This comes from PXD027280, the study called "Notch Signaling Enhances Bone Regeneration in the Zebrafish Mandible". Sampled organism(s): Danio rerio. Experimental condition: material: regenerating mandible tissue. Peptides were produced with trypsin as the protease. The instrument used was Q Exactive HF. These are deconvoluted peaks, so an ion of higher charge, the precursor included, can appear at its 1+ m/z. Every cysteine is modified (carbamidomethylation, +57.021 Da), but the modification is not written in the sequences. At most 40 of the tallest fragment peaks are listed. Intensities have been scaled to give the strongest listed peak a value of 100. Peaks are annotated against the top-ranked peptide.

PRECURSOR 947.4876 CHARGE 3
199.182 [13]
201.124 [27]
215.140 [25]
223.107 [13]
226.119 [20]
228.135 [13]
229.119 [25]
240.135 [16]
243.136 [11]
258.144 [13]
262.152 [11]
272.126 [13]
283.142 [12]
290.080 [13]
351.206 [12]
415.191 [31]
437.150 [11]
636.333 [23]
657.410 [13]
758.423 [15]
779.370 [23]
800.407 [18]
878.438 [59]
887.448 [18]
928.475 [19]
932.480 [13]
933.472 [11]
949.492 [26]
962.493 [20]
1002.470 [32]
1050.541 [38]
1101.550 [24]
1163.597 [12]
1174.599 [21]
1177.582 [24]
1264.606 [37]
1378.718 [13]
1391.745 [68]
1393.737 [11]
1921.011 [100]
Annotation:
800.407 y7
887.448 y8 +S
1002.470 y9 +D
1101.550 y10 +V
1264.606 y11 +Y
1921.011 y17
258.144 b3 +GIS
243.136 y4-H2O++
240.135 b3-H2O
437.150 int. CEF
657.410 int. PPHLVI
Candidates:
1. GISICEFLPPHLVIYVDSPAEEVQK - good
Intensity explained: 32% | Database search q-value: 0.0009 | Species: Danio rerio | Precursor neutral mass: 2839.441 Da | Order not fixed by the main ion series: G1-S3, I4-L8, P9-I14, P19-K25